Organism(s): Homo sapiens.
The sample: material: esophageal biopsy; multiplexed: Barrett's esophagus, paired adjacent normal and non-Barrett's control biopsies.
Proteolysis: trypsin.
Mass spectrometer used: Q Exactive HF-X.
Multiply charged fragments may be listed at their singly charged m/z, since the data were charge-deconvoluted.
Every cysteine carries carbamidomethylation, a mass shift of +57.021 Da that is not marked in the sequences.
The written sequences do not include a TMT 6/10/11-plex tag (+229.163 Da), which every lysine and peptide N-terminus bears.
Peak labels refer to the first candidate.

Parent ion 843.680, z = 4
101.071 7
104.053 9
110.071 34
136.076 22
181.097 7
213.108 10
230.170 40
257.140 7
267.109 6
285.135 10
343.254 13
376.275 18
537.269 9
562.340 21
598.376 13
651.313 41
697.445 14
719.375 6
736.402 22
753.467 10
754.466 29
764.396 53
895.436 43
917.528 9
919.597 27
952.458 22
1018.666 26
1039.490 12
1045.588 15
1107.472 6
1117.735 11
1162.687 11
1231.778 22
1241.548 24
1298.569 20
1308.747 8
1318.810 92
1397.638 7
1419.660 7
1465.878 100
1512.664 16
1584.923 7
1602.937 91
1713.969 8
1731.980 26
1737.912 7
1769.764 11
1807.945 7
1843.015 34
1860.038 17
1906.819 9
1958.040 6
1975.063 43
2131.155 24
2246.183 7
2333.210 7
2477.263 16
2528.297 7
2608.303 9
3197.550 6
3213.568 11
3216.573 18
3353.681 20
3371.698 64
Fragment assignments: 101.071 is immonium Q, 104.053 is immonium M, 110.071 is immonium H, 230.170 is intact tag, 257.140 is int HF-CO, 267.109 is int EH, 285.135 is int HF, 376.275 is y1, 537.269 is b2, 562.340 is y3, 651.313 is b3, 736.402 is a4, 764.396 is b4, 895.436 is b5, 919.597 is y4, 952.458 is b6, 1018.666 is y5, 1039.490 is b7, 1117.735 is y6, 1231.778 is y7, 1241.548 is b9, 1298.569 is b10, 1318.810 is y8, 1397.638 is b11, 1465.878 is y9, 1512.664 is b12, 1584.923 is y10-H2O, 1602.937 is y10, 1713.969 is y11-H2O, 1731.980 is y11, 1769.764 is b14, 1843.015 is y12-NH3, 1860.038 is y12, 1906.819 is b15, 1958.040 is y13-NH3, 1975.063 is y13, 2131.155 is y15, 2246.183 is y16, 2333.210 is y17, 2477.263 is y19, 2608.303 is y20, 3371.698 is precursor
Proposed peptide: FCNIMGSSN(deam)GVDQEHFSNVVKGEK, probability 98%
PTMs: deamidation on N9; Bonds covered: 21 of 23; Protein: Tropomodulin-3 (TMOD3, Q9NYL9); Protein positions: 149-172; Species: Homo sapiens; Precursor neutral mass: 3370.691 Da; Order not shown by the fragments: F1-C2, G22-E23